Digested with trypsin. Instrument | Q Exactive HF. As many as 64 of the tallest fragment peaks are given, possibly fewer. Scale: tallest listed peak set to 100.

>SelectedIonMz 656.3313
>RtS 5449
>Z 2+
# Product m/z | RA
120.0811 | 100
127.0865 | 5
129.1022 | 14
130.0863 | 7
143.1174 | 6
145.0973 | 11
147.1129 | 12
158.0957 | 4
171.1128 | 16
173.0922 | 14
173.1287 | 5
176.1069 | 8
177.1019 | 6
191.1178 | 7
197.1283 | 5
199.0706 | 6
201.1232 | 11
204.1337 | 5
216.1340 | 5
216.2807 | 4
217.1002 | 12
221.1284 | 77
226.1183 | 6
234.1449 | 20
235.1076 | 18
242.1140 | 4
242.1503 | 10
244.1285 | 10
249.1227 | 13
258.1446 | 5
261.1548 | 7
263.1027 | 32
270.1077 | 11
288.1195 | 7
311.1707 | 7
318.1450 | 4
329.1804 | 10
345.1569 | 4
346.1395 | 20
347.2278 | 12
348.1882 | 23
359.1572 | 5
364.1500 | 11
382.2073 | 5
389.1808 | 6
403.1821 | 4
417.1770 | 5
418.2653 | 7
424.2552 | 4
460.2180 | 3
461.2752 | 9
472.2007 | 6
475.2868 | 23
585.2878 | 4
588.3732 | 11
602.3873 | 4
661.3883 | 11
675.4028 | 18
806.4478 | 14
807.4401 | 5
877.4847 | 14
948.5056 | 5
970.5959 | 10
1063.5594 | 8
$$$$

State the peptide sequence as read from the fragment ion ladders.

The 2+ precursor ion, m/z 656.3313, has neutral mass 1310.648 Da.

y ions read from the C-terminal end; the starting point is water plus a proton (19.018):
y1 147.1129: +128.0951 = K
y2 234.1449: +87.0320 = S
y3 347.2278: +113.0829 = L/I
y4 418.2653: +71.0375 = A
y5 475.2868: +57.0215 = G
y6 588.3732: +113.0864 = L/I
y7 675.4028: +87.0296 = S
y8 806.4478: +131.0450 = M
y9 877.4847: +71.0369 = A
Whole peptide (MH+) minus the last y ion: 434.17 = residues not identified by this step

b series, N-terminal residue first, counted from a proton (1.007):
b2 263.1027: +262.0954 = perhaps D + F, or M + M (order unknown)
b3 364.1500: +101.0473 = T

Joining the ladders at b 364.1500 and y 877.4847: 71.03 = A

These steps get as far as {262.0954}TAAMSLGALSK, leaving the gaps open. Read L as L or I.

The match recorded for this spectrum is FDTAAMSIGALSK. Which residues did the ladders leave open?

262.0954 Da is FD, whose residues add up to 262.095.
Whole peptide: calculated 1310.654 Da, measured 1310.648.

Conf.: 99%
Fragment matches:
120.08  immonium F
129.10  y1-H2O
130.09  y1-NH3
143.12  internal IG-CO
145.10  internal TA-CO
147.11  y1
171.11  internal IG
173.09  internal TA
173.13  internal SI-CO
201.12  internal SI
216.13  y2-H2O
226.12  internal TAA-H2O
234.14  y2
235.11  a2
242.15  internal IGA
244.13  internal TAA
258.14  internal SIG
263.10  b2
270.11  internal DTA-H2O
288.12  internal DTA
329.18  internal SIGA
346.14  b3-H2O
347.23  y3
359.16  internal DTAA
364.15  b3
417.18  b4-H2O
418.27  y4
475.29  y5
588.37  y6
675.40  y7
806.45  y8
877.48  y9
Another precursor seems to contribute: TFSSDISLISGGK/2 at m/z 656.34, with y2 204.13, b2 249.12, y3 261.15, y4 348.19, y5 461.28, y7 661.39, y11 1063.56